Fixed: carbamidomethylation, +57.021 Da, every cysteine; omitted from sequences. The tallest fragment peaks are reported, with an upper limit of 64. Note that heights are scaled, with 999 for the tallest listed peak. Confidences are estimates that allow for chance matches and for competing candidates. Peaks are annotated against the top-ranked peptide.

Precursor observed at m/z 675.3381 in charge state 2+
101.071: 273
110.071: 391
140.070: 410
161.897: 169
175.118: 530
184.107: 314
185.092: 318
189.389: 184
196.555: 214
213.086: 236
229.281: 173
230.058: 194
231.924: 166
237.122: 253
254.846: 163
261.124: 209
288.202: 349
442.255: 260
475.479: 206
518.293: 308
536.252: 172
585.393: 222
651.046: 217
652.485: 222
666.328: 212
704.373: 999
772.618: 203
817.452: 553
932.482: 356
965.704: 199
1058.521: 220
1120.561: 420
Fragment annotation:
mz,ion
175.118,y1
288.202,y2
518.293,y4
704.373,y5
817.452,y6
932.482,y7
1120.561,y9
213.086,b2-17
101.071,a1
666.328,prec-18^2
Assignment: QTTSDIWTELR 99%
Calculated mass: 1348.6623 Da | Precursor mass error: -0.5 ppm | Matched intensity: 45% | Order not fixed by the main ion series: Q1-T2, T3-S4, T8-E9

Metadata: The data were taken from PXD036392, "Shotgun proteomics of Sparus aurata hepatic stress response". The sample analysed here came from Sparus aurata. Conditions of this sample: material: liver; trial: overcrowding; time: 54 days. Cleaved with trypsin. The instrument used was Q Exactive.